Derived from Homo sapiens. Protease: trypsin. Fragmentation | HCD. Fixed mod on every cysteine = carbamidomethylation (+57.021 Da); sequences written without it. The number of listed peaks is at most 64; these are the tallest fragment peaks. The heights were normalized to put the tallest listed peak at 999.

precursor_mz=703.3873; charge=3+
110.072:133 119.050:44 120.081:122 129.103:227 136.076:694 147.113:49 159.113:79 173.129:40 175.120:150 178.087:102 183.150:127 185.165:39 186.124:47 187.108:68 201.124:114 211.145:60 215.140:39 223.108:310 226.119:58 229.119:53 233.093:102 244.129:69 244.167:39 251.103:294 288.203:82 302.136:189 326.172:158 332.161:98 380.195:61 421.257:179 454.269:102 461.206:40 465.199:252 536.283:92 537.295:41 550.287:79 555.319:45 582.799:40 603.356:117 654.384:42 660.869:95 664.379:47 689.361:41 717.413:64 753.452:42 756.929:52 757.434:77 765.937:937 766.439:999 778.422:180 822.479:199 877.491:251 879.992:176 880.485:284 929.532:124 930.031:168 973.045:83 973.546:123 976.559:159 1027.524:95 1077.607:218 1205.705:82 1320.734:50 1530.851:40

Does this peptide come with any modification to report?
No, nothing to report.

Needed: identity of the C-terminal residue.
R, arginine.

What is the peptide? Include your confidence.
YSVDIPLDKTVVNKDVFR
Confidence: near certain

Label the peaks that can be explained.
{"y1 +R": 175.120, "y3 +VF": 421.257, "y4 +D": 536.283, "y5 +K": 664.379, "y6 +N": 778.422, "y7 +V": 877.491, "y8 +V": 976.559, "y9 +T": 1077.607, "y10 +K": 1205.705, "y10²⁺": 603.356, "y11 +D": 1320.734, "y11²⁺": 660.869, "y12²⁺ +L": 717.413, "y13²⁺ +P": 765.937, "y14²⁺ +I": 822.479, "y15²⁺ +D": 879.992, "y16²⁺ +V": 929.532, "y17²⁺ +S": 973.045, "b2 +YS": 251.103, "b4 +VD": 465.199, "y13-H2O²⁺": 756.929, "b2-H2O": 233.093, "b3-H2O": 332.161, "a2": 223.108, "int(SV-CO)": 159.113, "int(TV-CO)": 173.129, "int(IP-CO)": 183.150, "int(SV)": 187.108, "int(TV)": 201.124, "int(IP)": 211.145, "int(DI)": 229.119, "int(DK)": 244.129, "int(SVD)": 302.136, "int(DIP)": 326.172, "int(PLDK)": 454.269, "int(PLDKT)": 555.319, "int(PLDKTV)": 654.384, "immonium F": 120.081, "immonium Y": 136.076, "y13-H2O²⁺+i": 757.434, "y13²⁺+i": 766.439, "y16²⁺+i": 930.031, "y17²⁺+i": 973.546}

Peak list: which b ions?
b2 and b4.

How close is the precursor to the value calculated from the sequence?
The m/z calculates to 703.3844, so the error is +4.1 ppm.

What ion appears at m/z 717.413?
At m/z 717.413: y12²⁺, corresponding to the last 12 residues (LDKTVVNKDVFR), charge 2+.